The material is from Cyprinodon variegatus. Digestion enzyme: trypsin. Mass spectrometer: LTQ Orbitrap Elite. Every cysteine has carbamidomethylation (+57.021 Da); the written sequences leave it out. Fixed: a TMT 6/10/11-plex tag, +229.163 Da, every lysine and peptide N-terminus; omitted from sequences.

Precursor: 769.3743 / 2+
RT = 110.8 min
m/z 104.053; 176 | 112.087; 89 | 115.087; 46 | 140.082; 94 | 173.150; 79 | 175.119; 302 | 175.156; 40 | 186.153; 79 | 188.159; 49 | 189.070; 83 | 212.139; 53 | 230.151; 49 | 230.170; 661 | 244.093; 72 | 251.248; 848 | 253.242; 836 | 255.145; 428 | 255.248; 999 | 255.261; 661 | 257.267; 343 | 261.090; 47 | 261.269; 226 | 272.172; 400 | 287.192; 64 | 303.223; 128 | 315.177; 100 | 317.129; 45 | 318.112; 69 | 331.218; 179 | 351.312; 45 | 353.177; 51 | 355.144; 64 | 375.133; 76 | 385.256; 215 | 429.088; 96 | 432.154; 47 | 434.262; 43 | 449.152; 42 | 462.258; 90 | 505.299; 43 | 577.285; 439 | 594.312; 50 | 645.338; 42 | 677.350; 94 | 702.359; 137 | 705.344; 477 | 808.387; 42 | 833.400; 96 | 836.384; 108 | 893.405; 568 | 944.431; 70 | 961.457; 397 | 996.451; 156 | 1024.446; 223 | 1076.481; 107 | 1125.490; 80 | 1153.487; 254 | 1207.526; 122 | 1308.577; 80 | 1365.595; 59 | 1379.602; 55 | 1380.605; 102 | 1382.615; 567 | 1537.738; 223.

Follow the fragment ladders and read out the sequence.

In neutral form, the 2+ precursor at m/z 769.3743 has a mass of 1536.734 Da.

From a start of water plus a proton (19.018), the y ions read from the C-terminal end:
y1 175.119: +156.101 = R
y2 272.172: +97.053 = P
y3 385.256: +113.084 = L/I
y5 645.338: +260.082 = a gap that fits E + M (order open)
y6 702.359: +57.021 = G
y7 833.400: +131.041 = M
y8 961.457: +128.057 = Q
y9 1076.481: +115.024 = D
y10 1207.526: +131.045 = M
Delta (MH+ - last y): 330.22 = T with the terminal +229.16

b series, reading in from the N-terminus, initial value a proton (1.007):
b1 331.218: +330.211 = T with the terminal +229.16
b2 462.258: +131.040 = M
b3 577.285: +115.027 = D
b4 705.344: +128.059 = Q
b5 836.384: +131.040 = M
b6 893.405: +57.021 = G
b7 1024.446: +131.041 = M
b8 1153.487: +129.041 = E
How far from the last b ion to MH+ minus water? 366.24 = an unresolved gap

The matched peptide reads TMDQMGMEIPR and has a calculated mass of 1536.730 Da. Caveat: nothing in these steps tells L from I.

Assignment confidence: 99%
Fragment ions: 104.053 [M immonium]; 112.087 [R-NH3 immonium]; 175.119 [y(1)]; 230.170 [tag ion]; 255.145 [y(2)-NH3]; 272.172 [y(2)]; 303.223 [a(1)]; 317.129 [int(QMG)]; 318.112 [int(GME)]; 331.218 [b(1)]; 375.133 [int(MDQ)]; 385.256 [y(3)]; 432.154 [int(DQMG)]; 434.262 [a(2)]; 449.152 [int(MGME)]; 462.258 [b(2)]; 577.285 [b(3)]; 645.338 [y(5)]; 677.350 [a(4)]; 702.359 [y(6)]; 705.344 [b(4)]; 808.387 [a(5)]; 833.400 [y(7)]; 836.384 [b(5)]; 893.405 [b(6)]; 944.431 [y(8)-NH3]; 961.457 [y(8)]; 996.451 [a(7)]; 1024.446 [b(7)]; 1076.481 [y(9)]; 1125.490 [a(8)]; 1153.487 [b(8)]; 1207.526 [y(10)]; 1537.738 [p]